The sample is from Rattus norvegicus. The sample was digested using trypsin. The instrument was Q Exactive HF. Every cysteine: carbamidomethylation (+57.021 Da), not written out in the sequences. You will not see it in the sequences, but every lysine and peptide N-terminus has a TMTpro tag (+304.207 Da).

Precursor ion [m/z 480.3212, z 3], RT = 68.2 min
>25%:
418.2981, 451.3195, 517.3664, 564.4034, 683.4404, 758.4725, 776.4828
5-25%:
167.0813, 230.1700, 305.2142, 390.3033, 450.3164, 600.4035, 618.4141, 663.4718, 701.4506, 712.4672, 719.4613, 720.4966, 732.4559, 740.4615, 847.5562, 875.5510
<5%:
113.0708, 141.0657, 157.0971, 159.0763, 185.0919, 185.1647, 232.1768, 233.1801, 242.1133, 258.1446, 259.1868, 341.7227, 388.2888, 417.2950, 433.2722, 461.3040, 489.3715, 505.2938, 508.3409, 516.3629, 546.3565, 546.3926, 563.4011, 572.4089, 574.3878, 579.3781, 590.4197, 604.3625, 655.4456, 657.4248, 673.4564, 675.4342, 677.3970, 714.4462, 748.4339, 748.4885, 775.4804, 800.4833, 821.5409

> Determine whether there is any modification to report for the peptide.
The answer is no.

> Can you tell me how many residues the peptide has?
8 residues.

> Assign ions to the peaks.
- y1 +K, 451.3195
- y2 +L, 564.4034
- y3 +V, 663.4718
- y4 +G, 720.4966
- y5 +T, 821.5409
- b1 +L, 418.2981
- b2 +V, 517.3664
- b3 +T, 618.4141
- b4 +T, 719.4613
- b5 +G, 776.4828
- b6 +V, 875.5510
- y2-H2O, 546.3926
- b3-H2O, 600.4035
- b4-H2O, 701.4506
- b5-H2O, 758.4725
- a1, 390.3033
- a2, 489.3715
- a3, 590.4197
- a5, 748.4885
- a6, 847.5562
- internal TG-H2O, 141.0657
- internal GV, 157.0971
- internal TG, 159.0763
- internal TGV, 258.1446
- whole tag, 305.2142

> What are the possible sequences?
1. LVTTGVLK (confident, 99%)

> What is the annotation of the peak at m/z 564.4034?
That's y2 at m/z 564.4034, in other words the last 2 residues (LK), charge 1+.

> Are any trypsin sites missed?
Zero missed sites.

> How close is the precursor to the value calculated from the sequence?
Expected m/z 480.3211; deviation +0.1 ppm.

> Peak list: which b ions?
b1, b2, b3, b4, b5 and b6.